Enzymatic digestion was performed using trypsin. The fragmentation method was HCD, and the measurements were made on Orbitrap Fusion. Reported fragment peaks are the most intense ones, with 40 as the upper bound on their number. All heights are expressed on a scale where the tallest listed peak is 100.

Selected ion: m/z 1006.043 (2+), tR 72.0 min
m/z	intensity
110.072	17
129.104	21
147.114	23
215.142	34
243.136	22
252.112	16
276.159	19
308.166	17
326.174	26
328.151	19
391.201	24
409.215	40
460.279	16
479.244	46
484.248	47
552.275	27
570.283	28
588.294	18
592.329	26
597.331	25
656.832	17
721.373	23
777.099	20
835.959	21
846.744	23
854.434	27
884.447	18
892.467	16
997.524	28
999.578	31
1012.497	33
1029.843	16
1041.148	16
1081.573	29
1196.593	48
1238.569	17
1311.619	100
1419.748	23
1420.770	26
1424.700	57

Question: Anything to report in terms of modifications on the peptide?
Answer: No modifications to list.

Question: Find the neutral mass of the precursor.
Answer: The m/z less the proton mass (1.00728), all multiplied by 2, is 2010.071 Da.

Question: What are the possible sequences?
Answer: NINHIEYQPLSLEALEK, probability 99%

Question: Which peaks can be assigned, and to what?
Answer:
- b4, 479.244
- b8, 1012.497
- y9, 999.578
- parent-NH3 2+, 997.524
- b5, 592.329
- y1, 147.114
- y12, 1419.748
- b6, 721.373
- y1-H2O, 129.104
- y2, 276.159
- b7, 884.447
- immonium H, 110.072
- y4, 460.279
- y15 2+, 892.467

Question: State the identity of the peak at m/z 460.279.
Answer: Assignment for m/z 460.279: y4, i.e. the last 4 residues (ALEK), charge 1+.

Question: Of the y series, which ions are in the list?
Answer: y1, y2, y4, y9, y12 and y15.